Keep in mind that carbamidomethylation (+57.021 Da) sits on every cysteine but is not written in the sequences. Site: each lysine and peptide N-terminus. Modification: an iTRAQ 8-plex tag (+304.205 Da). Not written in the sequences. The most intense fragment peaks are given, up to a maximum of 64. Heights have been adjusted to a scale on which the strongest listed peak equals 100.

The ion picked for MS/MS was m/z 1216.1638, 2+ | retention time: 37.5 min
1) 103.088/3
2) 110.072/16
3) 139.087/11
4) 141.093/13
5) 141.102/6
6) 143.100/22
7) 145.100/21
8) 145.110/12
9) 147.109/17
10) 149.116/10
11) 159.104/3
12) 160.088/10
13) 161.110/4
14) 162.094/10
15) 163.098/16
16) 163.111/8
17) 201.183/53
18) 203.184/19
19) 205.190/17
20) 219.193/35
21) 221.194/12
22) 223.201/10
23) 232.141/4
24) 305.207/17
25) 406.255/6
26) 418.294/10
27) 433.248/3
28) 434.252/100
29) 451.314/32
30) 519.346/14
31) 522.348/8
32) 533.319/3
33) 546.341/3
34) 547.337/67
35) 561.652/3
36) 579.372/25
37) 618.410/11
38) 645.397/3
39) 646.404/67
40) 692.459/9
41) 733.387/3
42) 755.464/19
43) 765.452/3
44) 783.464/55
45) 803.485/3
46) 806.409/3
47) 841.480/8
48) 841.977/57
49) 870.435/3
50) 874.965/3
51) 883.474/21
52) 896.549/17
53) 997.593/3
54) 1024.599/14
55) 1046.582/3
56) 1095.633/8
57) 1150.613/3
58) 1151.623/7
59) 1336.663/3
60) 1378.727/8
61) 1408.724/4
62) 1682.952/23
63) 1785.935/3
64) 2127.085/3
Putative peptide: EIVHIQAGQCGNQIGAK
Assignment confidence: 0.50
Alternative assignments: EIVHLQAGQCGNQIGAK, probability 0.50
The I/L forms fit the peaks equally well.
Neutral mass: 2430.313 Da
Fragment assignments for the first candidate:
  451.314 y1
  522.348 y2
  579.372 y3
  692.459 y4
  1151.623 y8
  1336.663 y10
  1785.935 y14
  434.252 b1
  547.337 b2
  646.404 b3
  783.464 b4
  896.549 b5
  1024.599 b6
  1095.633 b7
  806.409 b12++
  870.435 b13++
  803.485 y5-NH3
  765.452 b4-H2O
  406.255 a1
  519.346 a2
  618.410 a3
  755.464 a4
  110.072 imm. H

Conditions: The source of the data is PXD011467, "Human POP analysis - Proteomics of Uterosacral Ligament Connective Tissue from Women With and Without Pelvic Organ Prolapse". Derived from Homo sapiens. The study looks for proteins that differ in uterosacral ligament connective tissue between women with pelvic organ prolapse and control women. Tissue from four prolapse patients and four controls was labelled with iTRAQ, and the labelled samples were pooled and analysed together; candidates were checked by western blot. Sample details: material: uterosacral ligament connective tissue. Enzyme: trypsin. Spectrometer: Q Exactive.